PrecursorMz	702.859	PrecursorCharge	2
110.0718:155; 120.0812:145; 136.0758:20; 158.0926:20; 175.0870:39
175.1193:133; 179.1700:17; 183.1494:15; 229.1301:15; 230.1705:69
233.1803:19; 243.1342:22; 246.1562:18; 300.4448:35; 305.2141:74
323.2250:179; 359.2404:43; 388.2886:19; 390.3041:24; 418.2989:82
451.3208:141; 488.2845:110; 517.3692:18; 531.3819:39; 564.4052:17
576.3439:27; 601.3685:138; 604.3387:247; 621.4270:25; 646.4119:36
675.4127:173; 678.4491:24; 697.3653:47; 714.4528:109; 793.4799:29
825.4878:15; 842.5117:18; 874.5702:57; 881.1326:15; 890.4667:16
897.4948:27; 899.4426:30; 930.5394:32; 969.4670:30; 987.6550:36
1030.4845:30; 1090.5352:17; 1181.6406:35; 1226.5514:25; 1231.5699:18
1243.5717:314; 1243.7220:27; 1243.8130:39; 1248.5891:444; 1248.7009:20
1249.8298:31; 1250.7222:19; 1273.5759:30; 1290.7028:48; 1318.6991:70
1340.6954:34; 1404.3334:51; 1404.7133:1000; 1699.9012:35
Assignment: [+304.2071]-MFNW[+15.9949]MVTR, probability 0.30 or [+304.2071]-MFNWM[+15.9949]VTR, probability 0.05
Positional isomers that this scan does not fully resolve.
Observed mass: 1403.703 Da
Ions assigned for the leading candidate: y1 at 175.1193, y7 at 969.4670, b3 at 697.3653, b4 at 899.4426, b5 at 1030.4845, y1-17 at 158.0926, precursor at 1404.7133, imm(F) at 120.0812, whole tag at 305.2141

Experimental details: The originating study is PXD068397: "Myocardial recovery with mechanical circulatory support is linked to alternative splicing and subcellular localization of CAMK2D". Taxonomy: Homo sapiens. enzyme=trypsin. MS used: Q Exactive HF-X. Where isotope peaks gave a fragment's charge, it was converted to its singly charged m/z.